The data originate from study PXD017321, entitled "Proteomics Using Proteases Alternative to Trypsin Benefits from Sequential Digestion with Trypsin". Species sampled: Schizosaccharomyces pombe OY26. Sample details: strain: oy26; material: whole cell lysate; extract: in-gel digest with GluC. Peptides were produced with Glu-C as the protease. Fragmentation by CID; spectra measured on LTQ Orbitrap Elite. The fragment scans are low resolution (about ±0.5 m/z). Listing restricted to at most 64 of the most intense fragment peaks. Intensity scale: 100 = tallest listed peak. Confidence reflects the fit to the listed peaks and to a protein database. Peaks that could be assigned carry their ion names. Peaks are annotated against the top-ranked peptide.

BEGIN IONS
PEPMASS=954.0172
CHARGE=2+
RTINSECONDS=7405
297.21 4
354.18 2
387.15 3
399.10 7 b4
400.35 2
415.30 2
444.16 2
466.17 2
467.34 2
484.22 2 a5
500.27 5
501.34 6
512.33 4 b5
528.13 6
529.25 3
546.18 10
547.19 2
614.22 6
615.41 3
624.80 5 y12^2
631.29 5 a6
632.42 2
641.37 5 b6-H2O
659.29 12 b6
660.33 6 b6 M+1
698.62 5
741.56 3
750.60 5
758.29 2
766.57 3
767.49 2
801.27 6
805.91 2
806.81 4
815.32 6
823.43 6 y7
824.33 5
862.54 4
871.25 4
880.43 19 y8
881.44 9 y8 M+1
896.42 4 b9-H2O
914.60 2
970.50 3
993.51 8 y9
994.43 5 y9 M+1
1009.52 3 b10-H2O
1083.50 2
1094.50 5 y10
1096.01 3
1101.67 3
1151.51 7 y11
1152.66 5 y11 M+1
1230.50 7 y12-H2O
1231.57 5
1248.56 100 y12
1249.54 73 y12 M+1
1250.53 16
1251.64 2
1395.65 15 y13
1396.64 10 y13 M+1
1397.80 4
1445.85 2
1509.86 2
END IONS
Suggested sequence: LGLDLFPGTLGGRFTTIE
Confidence in the match: very strong
Elemental formula: C88H139N21O26; Theoretical neutral mass: 1906.0200 Da; Bonds covered: 8 of 17; Protein: Zinc finger chaperone zpr1 (zpr1, O13724); Order not fixed by the main ion series: L1-D4, G12-E18